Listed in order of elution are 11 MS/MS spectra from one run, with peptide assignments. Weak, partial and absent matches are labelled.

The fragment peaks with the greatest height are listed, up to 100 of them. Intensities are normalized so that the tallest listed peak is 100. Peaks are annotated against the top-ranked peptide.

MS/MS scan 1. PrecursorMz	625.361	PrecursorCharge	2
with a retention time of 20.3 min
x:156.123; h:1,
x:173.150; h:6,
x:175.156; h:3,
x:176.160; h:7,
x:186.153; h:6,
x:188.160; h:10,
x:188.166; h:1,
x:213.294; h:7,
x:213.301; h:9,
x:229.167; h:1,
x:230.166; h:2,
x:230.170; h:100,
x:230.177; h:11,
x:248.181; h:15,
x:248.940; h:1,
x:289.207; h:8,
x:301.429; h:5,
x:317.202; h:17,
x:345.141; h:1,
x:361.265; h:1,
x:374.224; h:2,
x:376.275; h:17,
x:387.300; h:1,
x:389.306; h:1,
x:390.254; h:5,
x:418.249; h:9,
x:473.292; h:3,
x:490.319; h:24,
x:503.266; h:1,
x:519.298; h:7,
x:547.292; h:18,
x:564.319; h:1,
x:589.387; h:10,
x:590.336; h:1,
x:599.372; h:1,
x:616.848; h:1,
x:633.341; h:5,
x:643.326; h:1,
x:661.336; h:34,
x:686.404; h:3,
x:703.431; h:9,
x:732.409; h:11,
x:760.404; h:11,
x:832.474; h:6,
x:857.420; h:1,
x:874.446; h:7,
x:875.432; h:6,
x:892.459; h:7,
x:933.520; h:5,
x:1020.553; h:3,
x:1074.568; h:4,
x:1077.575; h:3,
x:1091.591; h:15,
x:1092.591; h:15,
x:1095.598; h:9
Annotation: cleaved tag 230.170, a1 289.207, b1 317.202, int TEN 345.141, y1 376.275, a2 390.254, b2 418.249, y2-NH3 473.292, y2 490.319, a3 519.298, b3 547.292, y3 589.387, precursor-NH3²⁺ 616.848, a4 633.341, b4-H2O 643.326, b4 661.336, y4-NH3 686.404, y4 703.431, a5 732.409, b5 760.404, y5 832.474, b6-NH3 857.420, b6 874.446, y6 933.520
Plausible peptides:
1) (tmt)-STENVNK(tmt) (secure, 99%)
Mods: a TMT 6/10/11-plex tag on the N-terminus and a TMT 6/10/11-plex tag on K7
Share of listed intensity explained: 67%
Observed mass: 1248.707 Da
Order taken from the database: none

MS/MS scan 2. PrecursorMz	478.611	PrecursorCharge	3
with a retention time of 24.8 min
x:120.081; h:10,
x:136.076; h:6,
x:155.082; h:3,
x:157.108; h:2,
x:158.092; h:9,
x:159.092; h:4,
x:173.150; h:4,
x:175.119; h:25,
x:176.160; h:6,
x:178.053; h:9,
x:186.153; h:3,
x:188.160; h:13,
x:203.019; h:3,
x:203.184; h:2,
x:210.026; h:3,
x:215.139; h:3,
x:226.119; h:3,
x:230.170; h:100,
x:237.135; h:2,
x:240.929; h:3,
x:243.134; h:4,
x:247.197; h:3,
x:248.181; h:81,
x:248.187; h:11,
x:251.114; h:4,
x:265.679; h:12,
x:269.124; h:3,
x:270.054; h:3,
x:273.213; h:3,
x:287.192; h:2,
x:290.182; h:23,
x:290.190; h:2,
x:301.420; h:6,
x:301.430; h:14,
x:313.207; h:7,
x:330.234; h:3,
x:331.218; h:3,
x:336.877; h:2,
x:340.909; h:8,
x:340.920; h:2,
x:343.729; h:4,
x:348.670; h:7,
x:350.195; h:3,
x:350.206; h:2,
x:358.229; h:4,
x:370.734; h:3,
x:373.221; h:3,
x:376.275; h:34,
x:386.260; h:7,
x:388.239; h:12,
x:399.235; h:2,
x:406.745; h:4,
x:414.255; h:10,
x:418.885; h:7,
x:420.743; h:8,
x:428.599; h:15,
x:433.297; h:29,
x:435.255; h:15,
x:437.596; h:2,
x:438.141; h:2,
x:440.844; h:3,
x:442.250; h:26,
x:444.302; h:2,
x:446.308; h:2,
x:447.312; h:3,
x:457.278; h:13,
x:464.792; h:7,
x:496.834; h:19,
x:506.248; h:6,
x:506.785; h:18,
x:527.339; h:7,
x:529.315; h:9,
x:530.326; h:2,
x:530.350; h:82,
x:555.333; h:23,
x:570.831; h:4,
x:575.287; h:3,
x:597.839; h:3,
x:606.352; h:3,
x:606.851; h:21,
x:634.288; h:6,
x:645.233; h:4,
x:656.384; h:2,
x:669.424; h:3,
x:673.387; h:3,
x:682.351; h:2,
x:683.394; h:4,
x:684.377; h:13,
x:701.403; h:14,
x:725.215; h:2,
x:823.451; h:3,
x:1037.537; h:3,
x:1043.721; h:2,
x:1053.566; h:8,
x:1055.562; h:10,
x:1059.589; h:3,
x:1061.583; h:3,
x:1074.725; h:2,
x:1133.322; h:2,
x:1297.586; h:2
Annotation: cleaved tag 230.170, y3²⁺ 265.679, y4²⁺ 343.729, y1 376.275, y2 433.297, b2-CH4SO 442.250, precursor-CH4SO³⁺ 457.278, y6²⁺ 464.792, b2 506.248, y7²⁺ 529.315, y3 530.350, b3-CH4SO 555.333, y4-NH3 669.424, b4-CH4SO 684.377
Plausible peptides:
1) (tmt)-M(ox)ELERPGK(tmt) (secure, 99%)
Mods: a TMT 6/10/11-plex tag on the N-terminus, oxidation on M1 and a TMT 6/10/11-plex tag on K8
Share of listed intensity explained: 39%
Observed mass: 1432.811 Da
Order taken from the database: L3-E4

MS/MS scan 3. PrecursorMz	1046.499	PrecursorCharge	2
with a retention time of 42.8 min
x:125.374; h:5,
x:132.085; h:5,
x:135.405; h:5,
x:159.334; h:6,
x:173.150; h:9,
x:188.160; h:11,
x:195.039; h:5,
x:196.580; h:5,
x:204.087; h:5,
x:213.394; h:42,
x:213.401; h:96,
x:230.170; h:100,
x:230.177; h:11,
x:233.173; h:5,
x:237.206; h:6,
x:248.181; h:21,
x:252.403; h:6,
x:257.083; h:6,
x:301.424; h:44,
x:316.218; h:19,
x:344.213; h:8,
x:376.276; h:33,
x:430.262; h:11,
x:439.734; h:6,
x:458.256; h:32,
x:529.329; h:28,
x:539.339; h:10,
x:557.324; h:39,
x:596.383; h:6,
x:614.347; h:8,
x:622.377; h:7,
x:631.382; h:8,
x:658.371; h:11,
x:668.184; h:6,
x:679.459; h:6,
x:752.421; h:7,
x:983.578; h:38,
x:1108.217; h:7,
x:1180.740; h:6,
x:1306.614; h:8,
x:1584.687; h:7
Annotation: cleaved tag 230.170, a1 316.218, b1 344.213, y1 376.276, a2 430.262, b2 458.256, a3 529.329, y2 539.339, b3 557.324, y3-CH4SO 622.377, b4 658.371
Plausible peptides:
1) (tmt)-NNVTPDM(ox)MEEM(ox)YK(tmt) (outside chance, 35%)
2) (tmt)-NNVTPDM(ox)M(ox)EEMYK(tmt) (outside chance, 30%)
3) (tmt)-NNVTPDMM(ox)EEM(ox)YK(tmt) (outside chance, 30%)
Observed mass: 2090.983 Da

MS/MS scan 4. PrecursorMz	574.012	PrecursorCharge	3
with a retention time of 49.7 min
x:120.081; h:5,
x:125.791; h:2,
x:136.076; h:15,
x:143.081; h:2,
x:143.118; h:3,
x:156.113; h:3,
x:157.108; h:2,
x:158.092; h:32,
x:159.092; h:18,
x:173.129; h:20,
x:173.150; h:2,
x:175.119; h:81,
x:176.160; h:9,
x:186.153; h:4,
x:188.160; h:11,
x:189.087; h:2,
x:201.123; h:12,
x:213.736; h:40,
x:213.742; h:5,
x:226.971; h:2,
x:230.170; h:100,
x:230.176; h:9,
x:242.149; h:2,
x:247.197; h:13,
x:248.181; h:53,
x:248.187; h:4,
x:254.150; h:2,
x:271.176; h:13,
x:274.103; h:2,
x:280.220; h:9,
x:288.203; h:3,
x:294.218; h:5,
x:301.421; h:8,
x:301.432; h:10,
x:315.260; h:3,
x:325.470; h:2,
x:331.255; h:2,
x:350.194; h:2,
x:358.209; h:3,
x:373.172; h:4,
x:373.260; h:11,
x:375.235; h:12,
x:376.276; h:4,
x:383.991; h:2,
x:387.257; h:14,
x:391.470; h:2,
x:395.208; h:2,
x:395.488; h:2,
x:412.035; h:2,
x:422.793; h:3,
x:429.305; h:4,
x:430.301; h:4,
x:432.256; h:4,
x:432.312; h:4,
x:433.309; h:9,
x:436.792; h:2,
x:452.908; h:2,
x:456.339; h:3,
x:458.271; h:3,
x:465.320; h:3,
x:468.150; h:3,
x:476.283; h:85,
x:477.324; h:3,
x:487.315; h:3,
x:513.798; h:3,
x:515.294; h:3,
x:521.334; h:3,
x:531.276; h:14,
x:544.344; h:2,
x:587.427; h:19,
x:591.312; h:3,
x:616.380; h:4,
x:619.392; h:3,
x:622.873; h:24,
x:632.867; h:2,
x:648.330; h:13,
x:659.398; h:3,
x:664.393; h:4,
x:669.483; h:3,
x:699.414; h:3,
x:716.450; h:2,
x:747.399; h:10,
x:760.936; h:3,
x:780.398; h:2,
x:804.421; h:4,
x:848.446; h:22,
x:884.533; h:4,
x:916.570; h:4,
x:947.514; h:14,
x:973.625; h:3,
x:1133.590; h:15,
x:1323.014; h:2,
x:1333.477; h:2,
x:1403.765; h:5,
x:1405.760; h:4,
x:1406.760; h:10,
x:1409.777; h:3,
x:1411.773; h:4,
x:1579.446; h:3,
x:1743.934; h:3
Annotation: y1-H2O 157.108, y1-NH3 158.092, W immonium 159.092, int VT-CO 173.129, y1 175.119, int TS 189.087, int VT 201.123, cleaved tag 230.170, y2-NH3 271.176, int GDT 274.103, y2 288.203, b1²⁺ 294.218, y3-NH3 358.209, int TVGD 373.172, y3 375.235, b2²⁺ 387.257, b3²⁺ 436.792, y4-H2O 458.271, y4 476.283, b4²⁺ 487.315, b1 587.427, y5 591.312, b7²⁺ 622.873, y6 648.330, b8-H2O²⁺ 664.393, y7 747.399, y8 848.446, y9 947.514, b4 973.625, y10 1133.590
Plausible peptides:
1) (tmt)-K(tmt)WVTVGDTSLR (secure, 99%)
Mods: a TMT 6/10/11-plex tag on the N-terminus and a TMT 6/10/11-plex tag on K1
Share of listed intensity explained: 58%
Observed mass: 1719.014 Da
Order taken from the database: none

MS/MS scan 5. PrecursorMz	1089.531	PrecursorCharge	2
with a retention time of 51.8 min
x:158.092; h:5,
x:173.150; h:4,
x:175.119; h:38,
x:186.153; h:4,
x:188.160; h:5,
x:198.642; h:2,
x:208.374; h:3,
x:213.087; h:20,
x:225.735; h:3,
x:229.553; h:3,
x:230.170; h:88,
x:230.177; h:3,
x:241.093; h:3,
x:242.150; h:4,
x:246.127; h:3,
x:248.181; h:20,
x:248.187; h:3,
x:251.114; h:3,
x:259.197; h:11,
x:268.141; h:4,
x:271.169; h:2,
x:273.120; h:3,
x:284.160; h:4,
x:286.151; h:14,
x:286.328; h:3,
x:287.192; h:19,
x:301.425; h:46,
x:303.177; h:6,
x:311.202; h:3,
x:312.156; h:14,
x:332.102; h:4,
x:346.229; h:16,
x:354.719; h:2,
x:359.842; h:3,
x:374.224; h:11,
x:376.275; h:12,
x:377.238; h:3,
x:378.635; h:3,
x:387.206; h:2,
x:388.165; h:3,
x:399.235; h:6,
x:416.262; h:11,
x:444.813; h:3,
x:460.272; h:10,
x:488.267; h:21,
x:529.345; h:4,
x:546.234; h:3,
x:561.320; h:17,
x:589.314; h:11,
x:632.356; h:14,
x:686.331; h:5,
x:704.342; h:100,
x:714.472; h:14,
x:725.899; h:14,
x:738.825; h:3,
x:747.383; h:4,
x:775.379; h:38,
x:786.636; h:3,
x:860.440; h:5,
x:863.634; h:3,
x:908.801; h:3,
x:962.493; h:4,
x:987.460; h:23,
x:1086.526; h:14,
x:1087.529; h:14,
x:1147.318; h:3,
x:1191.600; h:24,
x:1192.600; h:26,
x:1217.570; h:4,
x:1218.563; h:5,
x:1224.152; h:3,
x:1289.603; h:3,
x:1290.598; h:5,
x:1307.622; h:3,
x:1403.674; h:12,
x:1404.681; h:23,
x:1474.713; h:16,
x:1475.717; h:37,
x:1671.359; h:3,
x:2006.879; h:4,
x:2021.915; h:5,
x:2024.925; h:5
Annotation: y1-NH3 158.092, y1 175.119, int PD 213.087, cleaved tag 230.170, int LQ 242.150, a1 259.197, int TGN 273.120, y2-NH3 286.151, b1 287.192, y2 303.177, int PDV 312.156, int GNC(cam) 332.102, a2 346.229, b2 374.224, int C(cam)LL 387.206, int NC(cam)L 388.165, y3-NH3 399.235, y3 416.262, a3 460.272, b3 488.267, y4 529.345, a4 561.320, b4 589.314, b5-H2O 686.331, b5 704.342, a6 747.383, b6 775.379, y7 860.440, b8 987.460, b9 1086.526, b9+i 1087.529, y10 1191.600, y10+i 1192.600, b10 1217.570, b10+i 1218.563, y11-NH3 1289.603, y12 1403.674, y13 1474.713
Plausible peptides:
1) (tmt)-GSNTDAPDVMTGNC(cam)LLQR (secure, 99%)
Mods: a TMT 6/10/11-plex tag on the N-terminus and carbamidomethylation on C14
Share of listed intensity explained: 68%
Observed mass: 2177.047 Da
Order taken from the database: P7-D8, G12-C14

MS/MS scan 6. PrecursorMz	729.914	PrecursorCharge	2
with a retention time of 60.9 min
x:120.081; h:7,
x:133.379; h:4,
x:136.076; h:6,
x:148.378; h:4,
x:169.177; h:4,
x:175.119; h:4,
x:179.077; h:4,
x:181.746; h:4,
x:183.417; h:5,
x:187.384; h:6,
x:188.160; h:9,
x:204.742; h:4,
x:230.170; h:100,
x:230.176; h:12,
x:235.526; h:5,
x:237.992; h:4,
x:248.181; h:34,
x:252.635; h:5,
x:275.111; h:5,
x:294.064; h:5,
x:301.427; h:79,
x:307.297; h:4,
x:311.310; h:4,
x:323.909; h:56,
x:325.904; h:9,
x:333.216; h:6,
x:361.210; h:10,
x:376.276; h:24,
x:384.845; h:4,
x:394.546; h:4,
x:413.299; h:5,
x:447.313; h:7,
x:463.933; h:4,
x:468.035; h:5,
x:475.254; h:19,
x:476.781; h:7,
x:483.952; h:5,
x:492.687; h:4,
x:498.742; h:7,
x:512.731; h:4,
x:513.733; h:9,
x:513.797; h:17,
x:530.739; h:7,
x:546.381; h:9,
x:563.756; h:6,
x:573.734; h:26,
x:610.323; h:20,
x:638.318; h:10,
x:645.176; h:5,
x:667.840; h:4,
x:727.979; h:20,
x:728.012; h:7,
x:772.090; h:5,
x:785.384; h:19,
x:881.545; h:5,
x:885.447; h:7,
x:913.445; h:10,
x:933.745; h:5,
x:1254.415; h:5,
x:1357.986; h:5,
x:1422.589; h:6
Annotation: F immonium 120.081, Y immonium 136.076, cleaved tag 230.170, a1 333.216, b1 361.210, y1 376.276, y2 447.313, b2 475.254, y3 546.381, a3 610.323, b3 638.318, b4 785.384, a5 885.447, b5 913.445
Plausible peptides:
1) (tmt)-MNYFQVAK(tmt) (secure, 99%)
Mods: a TMT 6/10/11-plex tag on the N-terminus and a TMT 6/10/11-plex tag on K8
Share of listed intensity explained: 36%
Observed mass: 1457.813 Da
Order taken from the database: none

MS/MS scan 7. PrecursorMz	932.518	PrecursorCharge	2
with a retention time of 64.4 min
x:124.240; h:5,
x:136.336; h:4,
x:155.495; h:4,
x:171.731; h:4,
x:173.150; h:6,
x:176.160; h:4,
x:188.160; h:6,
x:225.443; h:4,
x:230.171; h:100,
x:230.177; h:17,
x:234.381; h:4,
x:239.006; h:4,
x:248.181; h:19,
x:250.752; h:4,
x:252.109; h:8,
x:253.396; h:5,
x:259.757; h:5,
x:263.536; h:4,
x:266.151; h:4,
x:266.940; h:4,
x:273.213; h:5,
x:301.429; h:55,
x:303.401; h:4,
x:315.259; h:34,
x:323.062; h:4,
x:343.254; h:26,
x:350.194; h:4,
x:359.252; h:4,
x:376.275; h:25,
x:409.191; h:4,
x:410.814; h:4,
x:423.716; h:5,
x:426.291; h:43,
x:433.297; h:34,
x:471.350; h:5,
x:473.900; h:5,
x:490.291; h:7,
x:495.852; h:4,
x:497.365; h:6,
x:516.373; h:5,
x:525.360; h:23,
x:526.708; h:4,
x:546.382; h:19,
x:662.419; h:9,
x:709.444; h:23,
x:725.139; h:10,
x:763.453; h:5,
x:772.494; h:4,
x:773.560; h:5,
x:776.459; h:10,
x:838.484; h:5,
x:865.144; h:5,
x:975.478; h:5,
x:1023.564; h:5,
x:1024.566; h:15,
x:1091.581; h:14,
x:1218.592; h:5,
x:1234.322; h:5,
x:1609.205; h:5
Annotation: cleaved tag 230.171, a1 315.259, b1 343.254, y1-NH3 359.252, y1 376.275, b2-CH4SO 426.291, y2 433.297, b2 490.291, b3-CH4SO 525.360, y3 546.382, b4-CH4SO 662.419, y4 709.444, b5-CH4SO 776.459, y5 838.484, y6 1024.566, b7-CH4SO 1091.581
Plausible peptides:
1) (tmt)-LM(ox)VHNWEYLGK(tmt) (secure, 99%)
Mods: a TMT 6/10/11-plex tag on the N-terminus, oxidation on M2 and a TMT 6/10/11-plex tag on K11
Share of listed intensity explained: 58%
Observed mass: 1863.021 Da
Order taken from the database: V3-N5

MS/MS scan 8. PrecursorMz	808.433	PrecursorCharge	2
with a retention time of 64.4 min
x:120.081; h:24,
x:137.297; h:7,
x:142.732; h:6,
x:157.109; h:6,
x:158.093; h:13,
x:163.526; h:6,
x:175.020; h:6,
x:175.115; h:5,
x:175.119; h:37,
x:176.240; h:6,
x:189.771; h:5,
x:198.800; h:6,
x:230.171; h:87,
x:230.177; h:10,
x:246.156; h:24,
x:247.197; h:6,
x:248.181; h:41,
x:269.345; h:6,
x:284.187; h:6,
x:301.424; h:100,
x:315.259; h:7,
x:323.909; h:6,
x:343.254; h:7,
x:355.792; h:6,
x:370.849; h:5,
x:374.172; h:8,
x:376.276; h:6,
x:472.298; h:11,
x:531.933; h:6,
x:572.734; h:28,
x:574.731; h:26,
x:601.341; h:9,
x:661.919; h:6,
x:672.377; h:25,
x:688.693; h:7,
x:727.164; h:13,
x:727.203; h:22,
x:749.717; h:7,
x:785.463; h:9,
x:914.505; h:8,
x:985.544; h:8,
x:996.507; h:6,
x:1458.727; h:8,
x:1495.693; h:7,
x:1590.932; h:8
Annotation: y1-H2O 157.109, y1-NH3 158.093, y1 175.119, cleaved tag 230.171, y2 246.156, a1 315.259, b1 343.254, b2 472.298, b3 601.341, b4 672.377, b5 785.463, b6 914.505, b7 985.544
Plausible peptides:
1) (tmt)-LEEALEAAQGEAR (secure, 99%)
Mods: a TMT 6/10/11-plex tag on the N-terminus
Share of listed intensity explained: 38%
Observed mass: 1614.851 Da
Order taken from the database: A8-E11

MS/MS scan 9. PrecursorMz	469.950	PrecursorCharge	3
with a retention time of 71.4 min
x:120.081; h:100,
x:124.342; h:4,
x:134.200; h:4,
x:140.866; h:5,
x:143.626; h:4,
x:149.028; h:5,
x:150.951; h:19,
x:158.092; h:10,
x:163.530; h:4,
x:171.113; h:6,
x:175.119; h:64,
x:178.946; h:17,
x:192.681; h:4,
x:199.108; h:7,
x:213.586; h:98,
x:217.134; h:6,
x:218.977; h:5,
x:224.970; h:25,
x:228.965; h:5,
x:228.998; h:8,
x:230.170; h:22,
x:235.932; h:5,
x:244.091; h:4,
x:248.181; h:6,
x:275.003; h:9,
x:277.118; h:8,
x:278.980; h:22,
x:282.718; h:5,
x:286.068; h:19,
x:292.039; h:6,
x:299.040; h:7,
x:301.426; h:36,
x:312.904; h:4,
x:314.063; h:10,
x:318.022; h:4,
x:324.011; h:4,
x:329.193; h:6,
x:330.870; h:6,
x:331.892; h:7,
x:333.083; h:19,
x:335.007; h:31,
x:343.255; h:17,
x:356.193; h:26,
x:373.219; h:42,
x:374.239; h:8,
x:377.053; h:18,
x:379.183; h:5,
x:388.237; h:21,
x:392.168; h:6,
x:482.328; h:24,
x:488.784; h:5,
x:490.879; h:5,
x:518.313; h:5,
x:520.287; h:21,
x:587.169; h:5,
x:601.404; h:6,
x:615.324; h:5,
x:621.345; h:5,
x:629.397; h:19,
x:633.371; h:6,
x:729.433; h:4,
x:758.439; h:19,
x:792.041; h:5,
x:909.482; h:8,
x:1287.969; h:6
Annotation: F immonium 120.081, y1-NH3 158.092, int PT-CO 171.113, y1 175.119, int PT 199.108, cleaved tag 230.170, int FE 277.118, b1 343.255, y3-NH3 356.193, y3 373.219, b4²⁺ 388.237, b2-NH3 482.328, b6²⁺ 518.313, y4 520.287, b3-NH3 629.397, y5 633.371, b4-NH3 758.439, y7 909.482
Plausible peptides:
1) (tmt)-IRFEIFPTR (secure, 99%)
Mods: a TMT 6/10/11-plex tag on the N-terminus
Share of listed intensity explained: 46%
Observed mass: 1406.828 Da
Order taken from the database: F3-E4, P7-T8

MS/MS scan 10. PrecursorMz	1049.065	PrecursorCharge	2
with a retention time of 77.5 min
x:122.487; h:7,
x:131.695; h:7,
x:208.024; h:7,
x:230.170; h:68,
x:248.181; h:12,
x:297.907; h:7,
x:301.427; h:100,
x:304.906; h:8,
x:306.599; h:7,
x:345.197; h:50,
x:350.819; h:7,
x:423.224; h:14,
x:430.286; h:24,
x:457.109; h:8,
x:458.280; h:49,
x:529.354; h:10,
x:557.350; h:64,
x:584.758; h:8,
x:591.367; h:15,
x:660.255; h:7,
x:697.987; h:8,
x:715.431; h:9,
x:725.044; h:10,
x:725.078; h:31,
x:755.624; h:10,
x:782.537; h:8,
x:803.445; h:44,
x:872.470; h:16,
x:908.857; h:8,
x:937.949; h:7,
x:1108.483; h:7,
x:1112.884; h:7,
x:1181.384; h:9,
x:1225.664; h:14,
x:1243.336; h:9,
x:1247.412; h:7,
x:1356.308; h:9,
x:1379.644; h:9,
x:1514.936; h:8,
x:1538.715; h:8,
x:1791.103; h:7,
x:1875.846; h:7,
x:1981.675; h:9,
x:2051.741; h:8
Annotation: cleaved tag 230.170, b1 345.197, int EPPV 423.224, a2 430.286, b2 458.280, a3 529.354, b3 557.350, y3 591.367, y5 803.445, b5 872.470, y9 1225.664
Plausible peptides:
1) (tmt)-DIVWEPPVEPDNTK(tmt) (probable, 90%)
Mods: a TMT 6/10/11-plex tag on the N-terminus and a TMT 6/10/11-plex tag on K14
Share of listed intensity explained: 49%
Observed mass: 2096.115 Da
Order taken from the database: W4-E5, P6-E9, P10-D11, N12-K14

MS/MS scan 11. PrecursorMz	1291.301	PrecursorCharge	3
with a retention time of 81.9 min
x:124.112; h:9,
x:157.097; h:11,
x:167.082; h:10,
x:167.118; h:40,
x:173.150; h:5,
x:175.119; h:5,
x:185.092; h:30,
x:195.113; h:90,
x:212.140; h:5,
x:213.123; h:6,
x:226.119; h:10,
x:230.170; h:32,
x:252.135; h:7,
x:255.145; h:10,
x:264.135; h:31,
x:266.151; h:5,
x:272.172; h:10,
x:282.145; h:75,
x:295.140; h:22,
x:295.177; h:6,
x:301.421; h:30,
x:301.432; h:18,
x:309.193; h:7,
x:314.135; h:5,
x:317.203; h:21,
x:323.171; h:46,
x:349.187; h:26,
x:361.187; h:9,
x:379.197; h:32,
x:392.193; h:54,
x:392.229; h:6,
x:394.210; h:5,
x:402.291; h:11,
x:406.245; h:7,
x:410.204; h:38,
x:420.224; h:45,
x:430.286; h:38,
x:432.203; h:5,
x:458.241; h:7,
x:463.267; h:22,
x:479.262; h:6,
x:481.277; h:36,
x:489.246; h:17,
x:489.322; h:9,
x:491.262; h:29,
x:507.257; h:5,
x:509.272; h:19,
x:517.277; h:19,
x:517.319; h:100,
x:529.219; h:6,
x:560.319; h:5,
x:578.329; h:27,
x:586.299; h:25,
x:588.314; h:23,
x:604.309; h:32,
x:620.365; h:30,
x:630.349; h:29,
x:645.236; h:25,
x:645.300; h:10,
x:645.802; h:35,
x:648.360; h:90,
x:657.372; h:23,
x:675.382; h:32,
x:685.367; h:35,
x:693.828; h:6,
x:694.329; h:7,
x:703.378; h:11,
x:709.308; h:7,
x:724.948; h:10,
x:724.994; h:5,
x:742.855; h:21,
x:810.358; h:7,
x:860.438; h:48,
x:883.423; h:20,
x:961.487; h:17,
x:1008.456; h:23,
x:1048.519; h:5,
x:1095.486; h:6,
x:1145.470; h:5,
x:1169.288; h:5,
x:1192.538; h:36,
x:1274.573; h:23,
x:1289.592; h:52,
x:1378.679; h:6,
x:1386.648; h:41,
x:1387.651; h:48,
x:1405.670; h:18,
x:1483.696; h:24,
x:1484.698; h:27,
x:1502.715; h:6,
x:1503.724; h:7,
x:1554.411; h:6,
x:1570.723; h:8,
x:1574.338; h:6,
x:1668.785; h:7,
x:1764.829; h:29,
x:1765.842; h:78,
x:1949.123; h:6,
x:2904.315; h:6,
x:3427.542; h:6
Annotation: y1 175.119, cleaved tag 230.170, y2-NH3 255.145, int PPS-H2O 264.135, y2 272.172, int PPS 282.145, int PDT 314.135, b1 317.203, int PPQ 323.171, int PPSP 379.197, a2 402.291, int PPQS 410.204, int PPPQ 420.224, b2 430.286, y3 432.203, a3 489.322, int PPPQS 507.257, int PPQSV 509.272, int PPPPQ 517.277, b3 517.319, y4-NH3 529.219, int PPPPQS 604.309, a4 620.365, b4-H2O 630.349, int PDTSED 645.236, y11²⁺ 645.300, b4 648.360, y12²⁺ 693.828, y12²⁺+i 694.329, y5 709.308, y6 810.358, b6 860.438, b7 961.487, y8 1008.456, b8 1048.519, y9 1095.486, y10 1192.538, b10-H2O 1274.573, y11 1289.592, y12 1386.648, b11-H2O 1387.651, b11 1405.670, y13 1483.696, y13+i 1484.698, b12 1502.715, b12+i 1503.724, y14 1570.723, y16 1764.829
Plausible peptides:
1) (tmt)-SLSMPDTSEDIPPPPQSVPPSPPPPSPTTYNC(cam)PR (secure, 99%)
Mods: a TMT 6/10/11-plex tag on the N-terminus and carbamidomethylation on C32
Share of listed intensity explained: 57%
Observed mass: 3870.881 Da
Order taken from the database: P5-D6, E9-I11, P13-V18, P27-T28, Y30-N31

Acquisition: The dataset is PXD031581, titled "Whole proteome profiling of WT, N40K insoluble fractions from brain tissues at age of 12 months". Species: Mus musculus. Sample details: run type: fraction series; material: hippocampus; time: 12 months of age; extract: RIPA-insoluble fraction (8 M urea, 2% SDS); tmt mix: wild type and N40K transgenic; fraction: 34. The enzyme used for digestion was trypsin. Precursors were fragmented using HCD; instrument: Q Exactive HF.